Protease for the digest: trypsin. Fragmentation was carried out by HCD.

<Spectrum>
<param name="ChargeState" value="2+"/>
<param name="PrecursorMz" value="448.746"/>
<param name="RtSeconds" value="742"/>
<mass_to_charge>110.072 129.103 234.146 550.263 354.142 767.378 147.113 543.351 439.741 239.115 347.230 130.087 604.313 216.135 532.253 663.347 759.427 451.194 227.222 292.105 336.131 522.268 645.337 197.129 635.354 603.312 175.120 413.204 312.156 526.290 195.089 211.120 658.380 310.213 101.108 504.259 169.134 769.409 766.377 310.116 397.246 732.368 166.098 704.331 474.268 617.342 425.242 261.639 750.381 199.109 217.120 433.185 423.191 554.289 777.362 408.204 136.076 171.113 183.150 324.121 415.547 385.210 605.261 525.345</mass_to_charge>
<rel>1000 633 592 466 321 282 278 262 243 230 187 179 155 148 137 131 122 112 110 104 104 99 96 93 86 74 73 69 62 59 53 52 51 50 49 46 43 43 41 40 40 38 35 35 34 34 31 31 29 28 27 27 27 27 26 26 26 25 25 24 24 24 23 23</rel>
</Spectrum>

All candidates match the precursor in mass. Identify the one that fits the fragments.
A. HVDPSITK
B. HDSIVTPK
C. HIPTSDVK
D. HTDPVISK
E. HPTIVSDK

Answer D: HTDPVISK. The matched b and y ions number 3 for A, 3 for B, 3 for C, 12 for D and 4 for E.

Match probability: 0.99
Ion assignments:
147.113,y1
234.146,y2
347.230,y3
543.351,y5
658.380,y6
759.427,y7
239.115,b2
354.142,b3
451.194,b4
550.263,b5
663.347,b6
750.381,b7
129.103,y1-H2O
130.087,y1-NH3
216.135,y2-H2O
217.120,y2-NH3
525.345,y5-H2O
336.131,b3-H2O
433.185,b4-H2O
532.253,b5-H2O
645.337,b6-H2O
732.368,b7-H2O
211.120,a2
522.268,a5
635.354,a6
439.741,parent-H2O++
169.134,int(PV-CO)
197.129,int(PV)
310.213,int(PVI)
312.156,int(DPV)
397.246,int(PVIS)
413.204,int(TDPV)
425.242,int(DPVI)
101.108,imm K
110.072,imm H